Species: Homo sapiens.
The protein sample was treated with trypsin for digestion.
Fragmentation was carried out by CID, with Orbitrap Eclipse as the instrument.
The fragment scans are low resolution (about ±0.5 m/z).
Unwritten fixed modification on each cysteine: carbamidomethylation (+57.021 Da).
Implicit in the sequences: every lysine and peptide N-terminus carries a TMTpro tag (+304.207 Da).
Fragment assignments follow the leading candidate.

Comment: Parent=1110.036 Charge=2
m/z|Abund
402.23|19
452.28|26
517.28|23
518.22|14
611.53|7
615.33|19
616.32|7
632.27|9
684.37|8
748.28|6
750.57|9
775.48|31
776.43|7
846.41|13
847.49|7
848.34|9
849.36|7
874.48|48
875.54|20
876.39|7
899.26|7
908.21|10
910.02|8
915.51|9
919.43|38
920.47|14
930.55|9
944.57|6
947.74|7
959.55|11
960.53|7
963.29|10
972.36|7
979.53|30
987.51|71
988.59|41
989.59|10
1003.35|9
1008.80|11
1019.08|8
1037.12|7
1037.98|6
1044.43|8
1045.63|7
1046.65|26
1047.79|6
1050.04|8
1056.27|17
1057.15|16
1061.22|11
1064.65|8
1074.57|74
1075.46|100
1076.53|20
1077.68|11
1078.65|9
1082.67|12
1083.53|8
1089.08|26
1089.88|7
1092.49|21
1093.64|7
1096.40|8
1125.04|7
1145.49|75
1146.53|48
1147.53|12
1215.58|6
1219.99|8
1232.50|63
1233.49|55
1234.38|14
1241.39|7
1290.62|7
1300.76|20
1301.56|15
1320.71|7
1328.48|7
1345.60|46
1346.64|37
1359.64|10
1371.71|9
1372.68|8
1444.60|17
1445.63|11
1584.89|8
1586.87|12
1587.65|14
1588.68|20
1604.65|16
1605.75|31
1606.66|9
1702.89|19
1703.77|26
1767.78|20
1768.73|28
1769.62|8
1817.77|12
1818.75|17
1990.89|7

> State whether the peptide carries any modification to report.
Nope.

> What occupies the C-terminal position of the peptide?
R (arginine).

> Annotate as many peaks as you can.
402.23 y_3 +LNR | 517.28 y_4 +D | 632.27 y_5 +D | 848.34 y_7 +SE | 919.43 y_8 +A | 1145.49 y_10 +PE | 1232.50 y_11 +S | 1345.60 y_12 +L | 1444.60 y_13 +V | 1604.65 y_14 +C | 1767.78 y_15 +Y | 452.28 b_1 +F | 615.33 b_2 +Y | 775.48 b_3 +C | 874.48 b_4 +V | 987.51 b_5 +L | 1074.57 b_6 +S | 1300.76 b_8 +PE | 1371.71 b_9 +A | 1702.89 b_12 +SED | 1817.77 b_13 +D | 1215.58 y_11-NH3 | 846.41 a_4 | 959.55 a_5 | 1046.65 a_6 | 1587.65 y_14-NH3 or b_11 | 616.32 b_2 M+1 | 776.43 b_3 M+1 | 875.54 b_4 M+1 | 920.47 y_8 M+1 | 988.59 b_5 M+1 | 1146.53 y_10 M+1 | 1233.49 y_11 M+1 | 1301.56 b_8 M+1 | 1346.64 y_12 M+1 | 1372.68 b_9 M+1 | 1445.63 y_13 M+1

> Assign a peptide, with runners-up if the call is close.
FYCVLSPEASEDDLNR
Reliability: 0.99
Other contenders: none close

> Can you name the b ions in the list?
b1, b2, b3, b4, b5, b6, b8, b9, b12 and b13.

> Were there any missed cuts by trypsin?
No.